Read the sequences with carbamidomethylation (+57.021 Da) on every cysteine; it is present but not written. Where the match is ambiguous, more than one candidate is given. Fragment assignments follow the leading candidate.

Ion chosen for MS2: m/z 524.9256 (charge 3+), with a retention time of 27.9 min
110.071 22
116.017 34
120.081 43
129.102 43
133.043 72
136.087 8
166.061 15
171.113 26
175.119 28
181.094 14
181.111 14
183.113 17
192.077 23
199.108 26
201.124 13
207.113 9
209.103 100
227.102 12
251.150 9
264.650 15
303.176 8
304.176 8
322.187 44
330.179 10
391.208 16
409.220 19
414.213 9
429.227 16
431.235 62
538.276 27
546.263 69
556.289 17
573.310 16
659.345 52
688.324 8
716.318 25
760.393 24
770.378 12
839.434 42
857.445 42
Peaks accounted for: {"imm H": 110.071, "imm F": 120.081, "imm C(cam)": 133.043, "int. PT-CO": 171.113, "y1": 175.119, "a2": 181.111, "int. IS-H2O": 183.113, "int. PT": 199.108, "int. IS": 201.124, "b2": 209.103, "int. HI": 251.150, "y2": 303.176, "b3-H2O": 304.176, "b3": 322.187, "y5^2": 330.179, "b4-H2O": 391.208, "b4": 409.220, "y3-NH3": 414.213, "y7^2": 429.227, "y3": 431.235, "b5-H2O": 538.276, "y4": 546.263, "b5": 556.289, "y5": 659.345, "a6": 688.324, "b6": 716.318, "y6": 760.393, "y7-H2O": 839.434, "y7": 857.445}
Best match: AHISFCPTLDQQR
Conf.: confident
Modified residues: only the fixed ones
Chemical formula: C67H105N21O21S
Theoretical neutral mass: 1571.7515 Da
Precursor error: +2.2 ppm
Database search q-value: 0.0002
Protein match: Inter-alpha-trypsin inhibitor heavy chain H3 (LOC106582936, A0A1S3P3C3)
Residues: 231-243
Observed mass: 1571.755 Da

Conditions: Origin (species): Salmo salar. Experimental condition: material: blood serum. Digestion protease: trypsin. Spectra were acquired by HCD fragmentation; the instrument was Q Exactive.